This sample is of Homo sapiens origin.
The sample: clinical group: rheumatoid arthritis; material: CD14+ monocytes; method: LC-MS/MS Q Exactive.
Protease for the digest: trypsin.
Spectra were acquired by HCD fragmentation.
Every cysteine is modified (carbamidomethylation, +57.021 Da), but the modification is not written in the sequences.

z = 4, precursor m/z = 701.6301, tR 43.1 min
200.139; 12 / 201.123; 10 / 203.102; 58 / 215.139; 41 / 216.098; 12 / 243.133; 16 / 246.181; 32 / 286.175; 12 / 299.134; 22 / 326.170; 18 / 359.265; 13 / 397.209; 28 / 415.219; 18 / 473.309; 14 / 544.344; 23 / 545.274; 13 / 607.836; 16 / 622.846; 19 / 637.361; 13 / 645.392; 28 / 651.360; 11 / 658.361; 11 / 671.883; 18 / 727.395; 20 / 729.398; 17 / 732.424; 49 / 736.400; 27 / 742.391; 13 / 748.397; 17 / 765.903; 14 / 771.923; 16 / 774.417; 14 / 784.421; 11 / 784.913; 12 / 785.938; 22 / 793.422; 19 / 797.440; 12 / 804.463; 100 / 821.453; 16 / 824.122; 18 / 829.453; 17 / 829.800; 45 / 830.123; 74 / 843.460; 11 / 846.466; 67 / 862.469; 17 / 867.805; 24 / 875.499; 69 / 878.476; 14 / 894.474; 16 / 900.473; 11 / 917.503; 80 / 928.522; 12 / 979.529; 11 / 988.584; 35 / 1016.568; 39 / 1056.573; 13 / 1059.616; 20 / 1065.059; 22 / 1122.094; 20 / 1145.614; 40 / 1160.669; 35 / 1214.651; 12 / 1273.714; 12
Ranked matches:
1. TTNPTAKRQFVQSAKEVANSTANLVK (0.99)
Modifications: none; Molecular formula: C120H203N37O40; Calculated monoisotopic mass: 2802.4988 Da; Mass error: -2.7 ppm; Cleavages seen: 15 of 25; Taxon: Homo sapiens; Order not fixed by the main ion series: T5-F10, Q12-A14, K15-E16, V25-K26
Peaks accounted for: internal AK at 200.139, b2 at 203.102, internal TN at 216.098, y2 at 246.181, b3-H2O at 299.134, y3 at 359.265, y8-NH3(2+) at 415.219, y4 at 473.309, y5 at 544.344, b11(2+) at 622.846, y12(2+) at 637.361, y6 at 645.392, y7 at 732.424, b14(2+) at 765.903, y22(3+) at 797.440, y23(3+) at 829.800, y8 at 846.466, y24(3+) at 867.805, b16(2+) at 894.474, y9-NH3 at 900.473, y9 at 917.503, b18(2+) at 979.529, y10 at 1016.568, b10 at 1145.614, y12 at 1273.714